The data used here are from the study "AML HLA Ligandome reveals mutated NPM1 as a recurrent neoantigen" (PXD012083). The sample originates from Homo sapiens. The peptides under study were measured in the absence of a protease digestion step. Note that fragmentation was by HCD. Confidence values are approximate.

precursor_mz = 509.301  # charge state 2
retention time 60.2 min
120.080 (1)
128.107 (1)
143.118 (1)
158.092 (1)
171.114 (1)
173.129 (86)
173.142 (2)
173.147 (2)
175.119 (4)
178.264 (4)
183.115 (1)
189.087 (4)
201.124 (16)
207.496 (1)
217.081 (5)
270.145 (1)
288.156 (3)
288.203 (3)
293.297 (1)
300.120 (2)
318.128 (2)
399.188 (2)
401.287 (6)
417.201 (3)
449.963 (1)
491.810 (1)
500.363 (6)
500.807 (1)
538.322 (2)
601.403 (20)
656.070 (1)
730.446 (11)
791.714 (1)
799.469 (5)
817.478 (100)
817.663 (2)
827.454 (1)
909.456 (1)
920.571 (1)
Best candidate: SISETVILR
How sure: 0.99
Calculated mass: 1016.5866 Da
Intensity explained: 89%
Cleavages seen: 6 of 8
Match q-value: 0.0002
Organism: Homo sapiens
Neutral mass: 1016.587 Da
Residues the ladder does not order: S1-I2, T5-V6
Peak assignments: y1 = 175.12, y2 = 288.20, y3 = 401.29, y5 = 601.40, y6 = 730.45, y7 = 817.48, b2 = 201.12, b3 = 288.16, b4 = 417.20, y1-NH3 = 158.09, y7-H2O = 799.47, b2-H2O = 183.12, b3-H2O = 270.15, b4-H2O = 399.19, a2 = 173.13, internal-SE-CO = 189.09, internal-SE = 217.08, internal-SET-H2O = 300.12, internal-SET = 318.13